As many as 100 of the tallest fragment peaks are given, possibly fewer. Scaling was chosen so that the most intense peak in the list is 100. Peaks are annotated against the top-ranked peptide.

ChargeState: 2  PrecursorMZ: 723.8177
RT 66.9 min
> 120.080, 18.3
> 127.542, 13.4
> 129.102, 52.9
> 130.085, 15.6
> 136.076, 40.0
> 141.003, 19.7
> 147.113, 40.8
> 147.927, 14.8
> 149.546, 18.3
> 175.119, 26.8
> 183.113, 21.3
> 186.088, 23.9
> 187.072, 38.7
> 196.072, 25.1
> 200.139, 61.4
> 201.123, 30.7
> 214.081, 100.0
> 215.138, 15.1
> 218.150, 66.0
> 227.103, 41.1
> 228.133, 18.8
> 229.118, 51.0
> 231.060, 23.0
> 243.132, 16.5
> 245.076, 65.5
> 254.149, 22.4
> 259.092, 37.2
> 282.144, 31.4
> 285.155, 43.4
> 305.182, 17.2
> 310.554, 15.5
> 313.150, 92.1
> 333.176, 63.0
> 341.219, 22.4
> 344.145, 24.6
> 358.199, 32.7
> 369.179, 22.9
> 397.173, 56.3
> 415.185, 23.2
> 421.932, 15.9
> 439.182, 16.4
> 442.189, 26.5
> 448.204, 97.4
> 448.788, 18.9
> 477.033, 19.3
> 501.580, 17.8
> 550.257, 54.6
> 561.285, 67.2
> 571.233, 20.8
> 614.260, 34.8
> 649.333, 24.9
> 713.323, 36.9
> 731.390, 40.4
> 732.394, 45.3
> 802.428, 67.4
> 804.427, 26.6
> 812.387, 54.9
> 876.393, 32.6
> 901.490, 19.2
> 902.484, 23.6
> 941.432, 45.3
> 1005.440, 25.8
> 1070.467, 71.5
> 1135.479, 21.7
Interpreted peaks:
  175.119 y1 +R
  614.260 y4 +YEM(ox)
  713.323 y5 +V
  876.393 y6 +Y
  1005.440 y7 +E
  214.081 b2 +(fo)-NA
  313.150 b3 +V
  442.189 b4 +E
  571.233 b5 +E
  649.333 y5-CH4SO
  812.387 y6-CH4SO
  941.432 y7-CH4SO
  196.072 b2-H2O
  186.088 a2
  285.155 a3
  136.076 Imm-Y
Call: (fo)-NAVEEYVYEM(ox)R
Confidence: 0.85
Molecular formula: C62H91N15O23S
Precursor error: +5.2 ppm
Bonds covered: 7 of 10
Protein's organism: Homo sapiens
Residues the ladder does not order: N1-A2, Y8-M10

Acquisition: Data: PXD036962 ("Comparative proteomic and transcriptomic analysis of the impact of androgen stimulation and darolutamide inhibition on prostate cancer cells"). Organism of origin: Homo sapiens. The sample: strain: VCaP; material: prostate cancer cell line. Protease used: trypsin. Peptides were fragmented with HCD and the spectra were recorded on Q Exactive Plus.